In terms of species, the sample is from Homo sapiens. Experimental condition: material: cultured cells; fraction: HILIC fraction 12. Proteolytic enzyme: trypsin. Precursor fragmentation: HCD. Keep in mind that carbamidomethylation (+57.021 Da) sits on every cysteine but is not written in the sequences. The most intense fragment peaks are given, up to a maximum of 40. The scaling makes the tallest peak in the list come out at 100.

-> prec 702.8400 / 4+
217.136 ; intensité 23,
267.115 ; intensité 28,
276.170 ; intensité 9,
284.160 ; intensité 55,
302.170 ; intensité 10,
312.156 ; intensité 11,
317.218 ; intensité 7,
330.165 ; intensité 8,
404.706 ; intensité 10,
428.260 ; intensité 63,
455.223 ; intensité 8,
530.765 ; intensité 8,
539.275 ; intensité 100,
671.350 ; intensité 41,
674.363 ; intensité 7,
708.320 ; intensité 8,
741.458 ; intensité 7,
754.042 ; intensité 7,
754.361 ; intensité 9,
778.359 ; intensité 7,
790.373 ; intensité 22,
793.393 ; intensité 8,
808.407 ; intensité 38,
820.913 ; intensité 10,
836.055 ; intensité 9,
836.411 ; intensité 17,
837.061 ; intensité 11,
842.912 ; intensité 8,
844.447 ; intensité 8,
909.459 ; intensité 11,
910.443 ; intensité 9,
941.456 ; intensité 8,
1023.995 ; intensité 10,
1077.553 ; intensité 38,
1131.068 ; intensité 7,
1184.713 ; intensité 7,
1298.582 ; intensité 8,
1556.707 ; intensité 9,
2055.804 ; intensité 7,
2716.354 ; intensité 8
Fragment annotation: y4 428.260 | y6 671.350 | y7 808.407 | y7++ 404.706 | y8 909.459 | y8++ 455.223 | y10 1077.553 | y10++ 539.275 | y14++ 778.359 | y20+++ 754.042 | y22+++ 836.055 | b3 302.170 | y10-NH3++ 530.765 | y17-NH3++ 941.456 | b3-H2O 284.160 | KF internal 276.170 | DTL-H2O internal 312.156 | DTL internal 330.165
Peptide candidates: {"STLMDTLFNTKFESDPATHNEPGVR with an M+1 precursor": "90%"}
Modifications: none
Molecular formula: C121H187N33O42S
Monoisotopic mass: 2806.3232 Da
Explained intensity: 65%
Bonds covered: 8 of 24
From protein: Septin-11 (SEPTIN11, Q9NVA2)
Position in protein: 55-79
Species: Homo sapiens
Precursor neutral mass: 2807.331 Da (M+1 peak)